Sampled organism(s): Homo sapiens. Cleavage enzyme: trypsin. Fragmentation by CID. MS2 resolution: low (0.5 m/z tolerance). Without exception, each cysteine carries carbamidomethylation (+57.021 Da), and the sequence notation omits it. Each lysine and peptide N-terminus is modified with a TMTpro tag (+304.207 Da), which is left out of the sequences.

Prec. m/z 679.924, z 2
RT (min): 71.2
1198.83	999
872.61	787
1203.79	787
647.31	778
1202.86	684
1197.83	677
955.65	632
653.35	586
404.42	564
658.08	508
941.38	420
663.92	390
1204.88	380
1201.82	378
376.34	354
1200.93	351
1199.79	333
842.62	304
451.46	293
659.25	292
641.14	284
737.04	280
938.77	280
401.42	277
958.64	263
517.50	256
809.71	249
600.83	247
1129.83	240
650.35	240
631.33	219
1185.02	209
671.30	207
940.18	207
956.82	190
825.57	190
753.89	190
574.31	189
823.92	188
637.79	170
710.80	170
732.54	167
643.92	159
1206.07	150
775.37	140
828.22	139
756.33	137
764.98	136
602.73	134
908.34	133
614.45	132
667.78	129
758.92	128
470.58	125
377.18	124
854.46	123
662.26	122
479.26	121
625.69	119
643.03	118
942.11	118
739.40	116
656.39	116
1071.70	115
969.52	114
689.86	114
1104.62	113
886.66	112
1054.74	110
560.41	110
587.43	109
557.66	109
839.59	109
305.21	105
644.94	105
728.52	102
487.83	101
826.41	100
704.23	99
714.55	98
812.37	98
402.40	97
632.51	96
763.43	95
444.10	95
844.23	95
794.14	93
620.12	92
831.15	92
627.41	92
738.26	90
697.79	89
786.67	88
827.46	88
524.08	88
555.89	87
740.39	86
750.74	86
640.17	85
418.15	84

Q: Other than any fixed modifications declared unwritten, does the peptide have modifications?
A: No modifications to list.

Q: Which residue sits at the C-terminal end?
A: Arginine, symbol R.

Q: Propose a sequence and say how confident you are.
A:
1. VINTPEILR - 99%

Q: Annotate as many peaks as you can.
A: 376.34 is a1, 401.42 is y3, 402.40 is y3 isotope, 404.42 is b1, 517.50 is b2, 614.45 is b3-NH3, 627.41 is y5, 671.30 is precursor-H2O 2+, 714.55 is b4-H2O, 728.52 is y6, 732.54 is b4, 825.57 is y7-NH3, 826.41 is y7-NH3 isotope, 842.62 is y7, 955.65 is y8, 956.82 is y8 isotope, 958.64 is b6, 1054.74 is b7-NH3, 1071.70 is b7